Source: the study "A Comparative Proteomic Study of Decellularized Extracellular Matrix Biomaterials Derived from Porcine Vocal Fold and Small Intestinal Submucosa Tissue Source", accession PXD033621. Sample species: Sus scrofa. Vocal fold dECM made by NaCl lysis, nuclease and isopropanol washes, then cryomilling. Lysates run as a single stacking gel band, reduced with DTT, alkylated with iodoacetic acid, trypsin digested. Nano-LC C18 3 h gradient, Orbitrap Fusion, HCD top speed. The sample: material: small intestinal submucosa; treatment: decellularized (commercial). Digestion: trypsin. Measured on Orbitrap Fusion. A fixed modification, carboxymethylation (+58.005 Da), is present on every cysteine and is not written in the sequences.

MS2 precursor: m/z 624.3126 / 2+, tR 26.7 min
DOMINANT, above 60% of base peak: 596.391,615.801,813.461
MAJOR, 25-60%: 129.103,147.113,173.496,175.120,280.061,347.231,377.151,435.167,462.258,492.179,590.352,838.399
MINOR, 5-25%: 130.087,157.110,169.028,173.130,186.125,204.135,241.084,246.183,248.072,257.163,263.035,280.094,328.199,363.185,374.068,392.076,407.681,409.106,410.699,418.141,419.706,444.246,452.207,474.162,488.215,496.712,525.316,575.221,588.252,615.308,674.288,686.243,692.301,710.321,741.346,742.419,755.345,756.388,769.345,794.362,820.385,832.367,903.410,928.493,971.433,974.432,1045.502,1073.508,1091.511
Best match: RM(diox)DAPASAAAVR
Confidence: highly likely
Formula: C49H86N18O18S
Monoisotopic mass: 1246.6088 Da
Bond coverage: 9 of 11
Species: Sus scrofa
Measured neutral mass: 1246.611 Da
Order not shown by the fragments: P5-A6, S7-A8
Peak labels:
* 615.801 = parent-NH3²⁺
* 813.461 = y9
* 435.167 = b3
* 175.120 = y1
* 974.432 = b10
* 742.419 = y8
* 407.681 = b8-H2O²⁺
* 1073.508 = b11
* 674.288 = b6
* 257.163 = y2-NH3
* 1091.511 = y11
* 452.207 = b9²⁺
* 615.308 = parent-H2O²⁺
* 832.367 = b8
* 418.141 = b3-NH3
* 903.410 = b9
* 928.493 = y10
* 157.110 = y1-H2O
* 328.199 = y3-NH3